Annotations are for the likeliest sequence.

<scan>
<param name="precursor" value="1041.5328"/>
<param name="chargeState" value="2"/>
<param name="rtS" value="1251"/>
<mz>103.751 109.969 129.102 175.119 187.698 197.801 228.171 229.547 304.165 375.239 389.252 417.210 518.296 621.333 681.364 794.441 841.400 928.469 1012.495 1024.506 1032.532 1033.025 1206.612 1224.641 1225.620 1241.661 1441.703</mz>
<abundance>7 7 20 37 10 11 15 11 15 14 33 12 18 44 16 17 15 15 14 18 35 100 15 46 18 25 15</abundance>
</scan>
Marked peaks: 175.119 y(1), 389.252 y(3), 518.296 y(4), 1241.661 y(10), 621.333 y(10)^2, 228.171 b(2), 375.239 b(3), 1224.641 y(10)-NH3, 1032.532 precursor-H2O^2, 1033.025 precursor-NH3^2
Assignment: VKFYSSEPNNLREELTR
Chance of being right: 90%
Could also be: none close
PTMs: none
Precursor mass error: -1.5 ppm
Intensity explained: 61%
Bonds covered: 6 of 16
Protein's organism: Homo sapiens
Precursor neutral mass: 2081.051 Da
Order taken from the database: V1-K2, Y4-E7, P8-E13, L15-T16

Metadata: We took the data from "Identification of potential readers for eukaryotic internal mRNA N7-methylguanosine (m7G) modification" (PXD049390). The sample originates from Homo sapiens. Conditions of this sample: strain: HepG2; material: cell lysate; extract: biotinylated RNA probe streptavidin pull-down; fraction: gel band 05. Cleaved with trypsin. The experiment used Orbitrap Fusion Lumos as its mass spectrometer.